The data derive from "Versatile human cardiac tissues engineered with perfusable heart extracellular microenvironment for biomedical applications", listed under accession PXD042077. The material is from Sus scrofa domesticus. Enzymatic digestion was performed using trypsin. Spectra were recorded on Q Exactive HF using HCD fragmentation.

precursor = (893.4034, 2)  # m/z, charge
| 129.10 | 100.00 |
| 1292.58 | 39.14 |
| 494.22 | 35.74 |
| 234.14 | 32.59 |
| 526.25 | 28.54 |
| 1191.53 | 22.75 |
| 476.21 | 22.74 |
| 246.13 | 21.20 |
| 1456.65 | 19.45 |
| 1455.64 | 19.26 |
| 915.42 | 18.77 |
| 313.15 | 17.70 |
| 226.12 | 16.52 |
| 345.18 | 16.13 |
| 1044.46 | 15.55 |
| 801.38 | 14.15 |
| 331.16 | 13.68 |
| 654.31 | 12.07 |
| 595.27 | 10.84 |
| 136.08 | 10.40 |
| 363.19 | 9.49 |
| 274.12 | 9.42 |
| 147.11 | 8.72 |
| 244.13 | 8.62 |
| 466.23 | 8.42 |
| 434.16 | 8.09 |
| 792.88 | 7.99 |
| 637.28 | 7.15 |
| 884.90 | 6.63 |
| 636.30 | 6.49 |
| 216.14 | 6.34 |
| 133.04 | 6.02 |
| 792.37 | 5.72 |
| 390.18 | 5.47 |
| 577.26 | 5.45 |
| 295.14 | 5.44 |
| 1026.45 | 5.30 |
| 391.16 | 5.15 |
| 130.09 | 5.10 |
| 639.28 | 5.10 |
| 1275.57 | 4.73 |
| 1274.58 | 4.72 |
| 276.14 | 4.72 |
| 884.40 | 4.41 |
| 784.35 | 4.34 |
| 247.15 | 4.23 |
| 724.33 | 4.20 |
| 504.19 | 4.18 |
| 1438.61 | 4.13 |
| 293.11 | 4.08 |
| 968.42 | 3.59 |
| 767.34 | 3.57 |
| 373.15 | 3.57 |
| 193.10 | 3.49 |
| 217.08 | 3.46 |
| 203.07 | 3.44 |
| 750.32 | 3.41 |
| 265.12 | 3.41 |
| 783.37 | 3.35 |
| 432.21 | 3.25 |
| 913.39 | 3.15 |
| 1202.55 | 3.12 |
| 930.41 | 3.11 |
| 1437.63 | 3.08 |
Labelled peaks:
- 147.11: y1 +K
- 234.14: y2 +S
- 363.19: y3 +E
- 526.25: y4 +Y
- 654.31: y5 +Q
- 801.38: y6 +F
- 915.42: y7 +N
- 1044.46: y8 +E
- 1191.53: y9 +F
- 1292.58: y10 +T
- 1455.64: y11 +Y
- 792.37: y12++ +K
- 203.07: b2 +SD
- 331.16: b3 +K
- 494.22: b4 +Y
- 595.27: b5 +T
- 129.10: y1-H2O
- 130.09: y1-NH3
- 216.14: y2-H2O
- 345.18: y3-H2O
- 636.30: y5-H2O
- 637.28: y5-NH3
- 783.37: y6-H2O
- 784.35: y6-NH3
- 1026.45: y8-H2O
- 1274.58: y10-H2O
- 1275.57: y10-NH3
- 1437.63: y11-H2O
- 1438.61: y11-NH3
- 313.15: b3-H2O
- 476.21: b4-H2O
- 577.26: b5-H2O
- 724.33: b6-H2O
- 466.23: a4
- 884.40: precursor-H2O++
- 217.08: internal-ES
- 244.13: internal-DK
- 265.12: internal-YT
- 276.14: internal-FQ
- 293.11: internal-YE
- 373.15: internal-FEN-H2O
- 390.18: internal-NFQ
- 391.16: internal-FEN
- 136.08: imm Y
- 792.88: y12++ isotope
- 884.90: precursor-H2O++ isotope
- 1456.65: y11 isotope
Peptide candidates:
- SDKYTFENFQYESK | confident
PTMs: none
Formula: C81H112N18O28
Calculated monoisotopic mass: 1784.7893 Da
Share of listed intensity explained: 85%
Cleavages seen: 12 of 13
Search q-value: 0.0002
Order not fixed by the main ion series: S1-D2